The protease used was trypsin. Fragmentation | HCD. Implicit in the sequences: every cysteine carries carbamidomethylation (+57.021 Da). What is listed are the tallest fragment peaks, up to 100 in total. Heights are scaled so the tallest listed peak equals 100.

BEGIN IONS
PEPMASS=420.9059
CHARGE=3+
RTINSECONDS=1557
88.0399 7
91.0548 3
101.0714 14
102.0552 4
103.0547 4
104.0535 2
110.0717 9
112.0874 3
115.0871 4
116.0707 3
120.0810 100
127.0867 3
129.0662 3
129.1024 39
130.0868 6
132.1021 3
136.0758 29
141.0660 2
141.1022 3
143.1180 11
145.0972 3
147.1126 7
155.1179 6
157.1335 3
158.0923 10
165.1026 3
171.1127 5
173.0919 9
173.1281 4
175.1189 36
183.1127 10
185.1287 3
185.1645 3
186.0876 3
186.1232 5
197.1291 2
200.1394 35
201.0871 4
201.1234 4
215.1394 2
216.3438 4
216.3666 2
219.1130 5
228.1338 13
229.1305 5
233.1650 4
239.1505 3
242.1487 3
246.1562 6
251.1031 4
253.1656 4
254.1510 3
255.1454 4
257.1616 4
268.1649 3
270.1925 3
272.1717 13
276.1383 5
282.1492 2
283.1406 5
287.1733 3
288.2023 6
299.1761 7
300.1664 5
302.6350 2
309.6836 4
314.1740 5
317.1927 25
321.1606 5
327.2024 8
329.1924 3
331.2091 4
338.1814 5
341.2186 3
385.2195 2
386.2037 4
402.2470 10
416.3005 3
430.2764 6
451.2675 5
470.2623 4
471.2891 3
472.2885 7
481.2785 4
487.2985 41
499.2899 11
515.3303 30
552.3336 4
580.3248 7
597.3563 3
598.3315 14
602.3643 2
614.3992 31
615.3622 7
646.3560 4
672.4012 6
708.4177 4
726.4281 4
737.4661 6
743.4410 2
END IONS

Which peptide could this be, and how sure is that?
{"GKAELFQGIAAR": "confident, 99%"}

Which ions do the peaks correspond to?
101.07: imm Q; 102.06: imm E; 112.09: imm R-NH3; 120.08: b3-H2O++; 158.09: y1-NH3; 175.12: y1; 186.12: b2; 229.13: y2-NH3; 239.15: b3-H2O; 242.15: int. GIA; 246.16: y2; 257.16: b3; 300.17: y3-NH3; 314.17: int. AEL; 317.19: y3; 386.20: b4; 430.28: y4; 471.29: a5; 481.28: b5-H2O; 487.30: y5; 499.29: b5; 598.33: y6-NH3; 615.36: y6; 646.36: b6